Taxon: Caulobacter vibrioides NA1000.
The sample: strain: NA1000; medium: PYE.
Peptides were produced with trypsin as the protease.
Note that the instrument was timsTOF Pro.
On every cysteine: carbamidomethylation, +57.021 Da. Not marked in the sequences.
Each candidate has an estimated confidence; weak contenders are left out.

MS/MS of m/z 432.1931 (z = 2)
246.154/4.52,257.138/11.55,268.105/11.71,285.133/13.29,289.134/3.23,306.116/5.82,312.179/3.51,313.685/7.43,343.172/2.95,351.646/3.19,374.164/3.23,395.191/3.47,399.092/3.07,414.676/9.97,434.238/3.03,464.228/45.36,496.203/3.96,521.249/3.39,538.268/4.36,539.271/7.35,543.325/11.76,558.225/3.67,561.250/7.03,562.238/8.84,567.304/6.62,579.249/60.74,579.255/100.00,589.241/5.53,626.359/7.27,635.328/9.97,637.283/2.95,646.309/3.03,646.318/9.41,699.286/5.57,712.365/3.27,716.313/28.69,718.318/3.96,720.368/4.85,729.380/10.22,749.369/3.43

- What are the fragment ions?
  257.138 is a2, 285.133 is b2, 289.134 is y2-NH3, 464.228 is y4, 558.225 is b5, 561.250 is y5-H2O, 579.255 is y5, 699.286 is y6-NH3, 716.313 is y6

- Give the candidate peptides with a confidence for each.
  FHDASMR (prob. 0.99)

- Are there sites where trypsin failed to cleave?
  Missed cleavages: none.